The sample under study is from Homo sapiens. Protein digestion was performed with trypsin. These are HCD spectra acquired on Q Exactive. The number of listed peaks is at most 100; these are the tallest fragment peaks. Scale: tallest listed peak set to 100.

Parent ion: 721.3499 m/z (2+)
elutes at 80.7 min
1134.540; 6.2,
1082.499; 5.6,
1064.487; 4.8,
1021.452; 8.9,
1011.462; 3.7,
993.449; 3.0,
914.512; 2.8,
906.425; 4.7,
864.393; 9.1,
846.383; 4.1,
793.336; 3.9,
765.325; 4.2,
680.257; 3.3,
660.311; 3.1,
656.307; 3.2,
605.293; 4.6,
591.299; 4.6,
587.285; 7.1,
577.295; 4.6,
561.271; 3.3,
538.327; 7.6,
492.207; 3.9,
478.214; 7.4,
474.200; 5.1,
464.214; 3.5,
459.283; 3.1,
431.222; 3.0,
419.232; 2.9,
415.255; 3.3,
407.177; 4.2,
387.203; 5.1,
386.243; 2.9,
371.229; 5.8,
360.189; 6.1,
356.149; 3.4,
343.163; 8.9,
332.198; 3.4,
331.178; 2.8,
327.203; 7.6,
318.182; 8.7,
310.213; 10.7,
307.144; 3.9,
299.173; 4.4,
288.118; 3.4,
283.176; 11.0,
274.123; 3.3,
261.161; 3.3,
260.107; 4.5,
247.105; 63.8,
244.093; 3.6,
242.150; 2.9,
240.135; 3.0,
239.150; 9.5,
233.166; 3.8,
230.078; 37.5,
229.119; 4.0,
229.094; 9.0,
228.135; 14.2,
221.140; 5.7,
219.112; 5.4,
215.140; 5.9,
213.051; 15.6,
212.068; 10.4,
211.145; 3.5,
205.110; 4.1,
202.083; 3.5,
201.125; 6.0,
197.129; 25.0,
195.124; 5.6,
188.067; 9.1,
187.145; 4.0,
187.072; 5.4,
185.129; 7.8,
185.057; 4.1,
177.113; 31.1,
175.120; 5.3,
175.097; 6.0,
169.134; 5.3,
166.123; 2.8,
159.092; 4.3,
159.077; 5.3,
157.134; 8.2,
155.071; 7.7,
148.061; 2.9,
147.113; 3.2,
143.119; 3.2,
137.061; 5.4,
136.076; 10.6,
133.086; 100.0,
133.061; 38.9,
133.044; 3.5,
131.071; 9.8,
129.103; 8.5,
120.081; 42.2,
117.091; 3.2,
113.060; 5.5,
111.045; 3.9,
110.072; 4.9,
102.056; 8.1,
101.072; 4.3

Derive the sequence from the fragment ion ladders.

The neutral mass is 1440.685 Da for the 2+ precursor at m/z 721.3499.

y ions read from the C-terminal end; the starting point is water plus a proton (19.018):
y1 133.061: +114.043 = N
y2 247.105: +114.044 = N
y3 360.189: +113.084 = L/I
y4 431.222: +71.033 = A
Remainder from the last y ion to MH+: 1010.47 = an open gap

From a start of one proton (1.007), the b ions read from the N-terminal end:
b2 159.077: +158.070 = a gap, perhaps A + S, or G + T
b3 288.118: +129.041 = E
b5 492.207: +204.089 = a gap, perhaps F + G
b6 605.293: +113.086 = L/I
b7 765.325: +160.032 = C(+57.02)
b8 864.393: +99.068 = V
b9 1011.462: +147.069 = F
b10 1082.499: +71.037 = A
Subtracting water and the last b ion from MH+: 341.18 = an open gap

These steps get as far as [158.070 Da]E[204.089 Da]LC[Carbamidomethyl]VFALNN, leaving the gaps open. I and L are not distinguished.

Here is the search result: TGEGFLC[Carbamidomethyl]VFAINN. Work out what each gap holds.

TG accounts for the 158.070 gap (calc. 158.069).
GF accounts for the 204.089 gap (calc. 204.090).
Calculated mass 1440.671 Da; observed 1440.685 Da.

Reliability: 0.99
Marked peaks: {"102.06": "imm E", "120.08": "imm F", "133.04": "imm C(cam)", "133.06": "y1+", "159.08": "b2+", "229.09": "y2-H2O+", "230.08": "y2-NH3+", "244.09": "internal GEG", "247.11": "y2+", "288.12": "b3+", "299.17": "internal AIN", "318.18": "internal GFL", "332.20": "internal FAI", "343.16": "y3-NH3+", "360.19": "y3+", "407.18": "internal C[Carbamidomethyl]VF", "431.22": "y4+", "464.21": "a5+", "474.20": "b5-H2O+", "478.21": "internal GFLC[Carbamidomethyl]", "492.21": "b5+", "561.27": "y5-NH3+", "577.30": "a6+", "587.29": "b6-H2O+", "605.29": "b6+", "765.33": "b7+", "846.38": "b8-H2O+", "864.39": "b8+", "993.45": "b9-H2O+", "1011.46": "b9+", "1064.49": "b10-H2O+", "1082.50": "b10+"}